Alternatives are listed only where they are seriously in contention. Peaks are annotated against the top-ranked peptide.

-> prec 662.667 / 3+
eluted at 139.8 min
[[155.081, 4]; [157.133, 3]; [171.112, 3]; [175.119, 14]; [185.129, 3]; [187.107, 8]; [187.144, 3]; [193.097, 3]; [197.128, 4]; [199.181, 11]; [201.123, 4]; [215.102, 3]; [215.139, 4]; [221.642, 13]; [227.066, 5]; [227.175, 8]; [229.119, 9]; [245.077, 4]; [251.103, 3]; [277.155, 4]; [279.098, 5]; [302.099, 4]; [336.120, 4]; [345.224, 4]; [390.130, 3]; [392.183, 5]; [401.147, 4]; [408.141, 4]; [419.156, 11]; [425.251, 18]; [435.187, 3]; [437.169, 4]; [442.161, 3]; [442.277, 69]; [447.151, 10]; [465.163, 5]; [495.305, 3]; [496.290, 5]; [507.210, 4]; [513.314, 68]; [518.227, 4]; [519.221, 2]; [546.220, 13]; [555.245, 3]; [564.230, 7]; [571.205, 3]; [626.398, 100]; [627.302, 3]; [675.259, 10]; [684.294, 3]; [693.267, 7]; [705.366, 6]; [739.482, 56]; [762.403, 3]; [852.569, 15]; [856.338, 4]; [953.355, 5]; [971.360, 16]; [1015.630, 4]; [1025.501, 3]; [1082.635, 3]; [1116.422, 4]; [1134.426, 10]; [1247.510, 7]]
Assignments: internal PG 155.081, internal LA-CO 157.133, internal GI 171.112, y_1 175.119, internal LA 185.129, internal LI-CO 199.181, internal VE-CO 201.123, y_4²⁺ 221.642, b_2-H2O 227.066, internal LI 227.175, internal VE 229.119, b_2 245.077, internal YD-CO 251.103, internal YL 277.155, internal YD 279.098, b_3 302.099, internal DGY 336.120, y_3 345.224, internal EYD-H2O 390.130, internal YVE 392.183, internal EYD 408.141, y_4-NH3 425.251, internal DGYV 435.187, a_4 437.169, internal YDY 442.161, y_4 442.277, b_4-H2O 447.151, b_4 465.163, y_5-NH3 496.290, internal VEYD 507.210, y_5 513.314, b_5-H2O 546.220, internal YVEY 555.245, b_5 564.230, internal EYDY 571.205, y_6 626.398, b_6-H2O 675.259, b_6 693.267, y_7 739.482, y_8 852.569, b_7 856.338, b_8-H2O 953.355, b_8 971.360, y_9 1015.630, b_9-H2O 1116.422, b_9 1134.426, b_10 1247.510
Candidates, best first:
- EDGYVEYDYLILAPGIR: 99%
PTMs: none; Calculated mass: 1984.9782 Da; Protein: Flavocytochrome C sulfide dehydrogenase (dhsU, O66598); Location: 131-147; Precursor neutral mass: 1984.979 Da; Termini: one end was not made by the enzyme

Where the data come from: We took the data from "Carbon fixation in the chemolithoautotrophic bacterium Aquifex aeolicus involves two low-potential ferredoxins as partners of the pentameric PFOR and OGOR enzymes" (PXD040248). Sample from Aquifex aeolicus. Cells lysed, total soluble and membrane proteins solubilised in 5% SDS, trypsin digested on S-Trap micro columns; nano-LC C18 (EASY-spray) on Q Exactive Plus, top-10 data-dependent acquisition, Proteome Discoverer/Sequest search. Protease used: trypsin. Fragment ions were generated by HCD.